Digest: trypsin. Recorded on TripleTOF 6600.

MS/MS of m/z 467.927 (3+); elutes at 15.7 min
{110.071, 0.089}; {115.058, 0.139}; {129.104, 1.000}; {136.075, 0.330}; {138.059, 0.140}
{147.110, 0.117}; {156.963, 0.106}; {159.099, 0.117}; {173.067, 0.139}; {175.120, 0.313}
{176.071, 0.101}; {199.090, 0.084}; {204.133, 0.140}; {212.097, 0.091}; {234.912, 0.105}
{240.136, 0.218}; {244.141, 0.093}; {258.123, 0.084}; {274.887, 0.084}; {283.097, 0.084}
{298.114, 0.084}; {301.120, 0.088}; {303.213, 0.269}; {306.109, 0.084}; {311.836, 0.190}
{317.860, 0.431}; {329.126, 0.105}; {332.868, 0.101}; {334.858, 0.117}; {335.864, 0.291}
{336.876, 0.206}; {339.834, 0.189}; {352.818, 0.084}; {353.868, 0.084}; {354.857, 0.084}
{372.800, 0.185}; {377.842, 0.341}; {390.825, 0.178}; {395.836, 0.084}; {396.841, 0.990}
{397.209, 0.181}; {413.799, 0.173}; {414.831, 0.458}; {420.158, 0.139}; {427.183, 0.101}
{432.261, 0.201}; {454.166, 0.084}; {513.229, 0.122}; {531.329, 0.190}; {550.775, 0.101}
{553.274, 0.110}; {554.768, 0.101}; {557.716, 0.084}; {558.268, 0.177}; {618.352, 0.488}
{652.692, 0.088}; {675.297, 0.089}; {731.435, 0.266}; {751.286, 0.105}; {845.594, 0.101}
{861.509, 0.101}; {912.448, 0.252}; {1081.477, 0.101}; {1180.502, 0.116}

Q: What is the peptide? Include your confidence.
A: LKDGQELSVEKR - 99%

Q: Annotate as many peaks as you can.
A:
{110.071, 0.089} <unassigned>; {115.058, 0.139} <unassigned>; {129.104, 1.000} <unassigned>; {136.075, 0.330} <unassigned>; {138.059, 0.140} <unassigned>
{147.110, 0.117} <unassigned>; {156.963, 0.106} <unassigned>; {159.099, 0.117} <unassigned>; {173.067, 0.139} <unassigned>; {175.120, 0.313} <y1>
{176.071, 0.101} <unassigned>; {199.090, 0.084} <unassigned>; {204.133, 0.140} <unassigned>; {212.097, 0.091} <unassigned>; {234.912, 0.105} <unassigned>
{240.136, 0.218} <unassigned>; {244.141, 0.093} <unassigned>; {258.123, 0.084} <unassigned>; {274.887, 0.084} <unassigned>; {283.097, 0.084} <unassigned>
{298.114, 0.084} <unassigned>; {301.120, 0.088} <unassigned>; {303.213, 0.269} <y2>; {306.109, 0.084} <unassigned>; {311.836, 0.190} <unassigned>
{317.860, 0.431} <unassigned>; {329.126, 0.105} <unassigned>; {332.868, 0.101} <unassigned>; {334.858, 0.117} <unassigned>; {335.864, 0.291} <unassigned>
{336.876, 0.206} <unassigned>; {339.834, 0.189} <unassigned>; {352.818, 0.084} <unassigned>; {353.868, 0.084} <unassigned>; {354.857, 0.084} <unassigned>
{372.800, 0.185} <unassigned>; {377.842, 0.341} <unassigned>; {390.825, 0.178} <unassigned>; {395.836, 0.084} <unassigned>; {396.841, 0.990} <unassigned>
{397.209, 0.181} <b4-NH3>; {413.799, 0.173} <unassigned>; {414.831, 0.458} <unassigned>; {420.158, 0.139} <unassigned>; {427.183, 0.101} <unassigned>
{432.261, 0.201} <y3>; {454.166, 0.084} <unassigned>; {513.229, 0.122} <unassigned>; {531.329, 0.190} <y4>; {550.775, 0.101} <unassigned>
{553.274, 0.110} <unassigned>; {554.768, 0.101} <unassigned>; {557.716, 0.084} <unassigned>; {558.268, 0.177} <unassigned>; {618.352, 0.488} <y5>
{652.692, 0.088} <unassigned>; {675.297, 0.089} <unassigned>; {731.435, 0.266} <y6>; {751.286, 0.105} <unassigned>; {845.594, 0.101} <unassigned>
{861.509, 0.101} <unassigned>; {912.448, 0.252} <unassigned>; {1081.477, 0.101} <unassigned>; {1180.502, 0.116} <unassigned>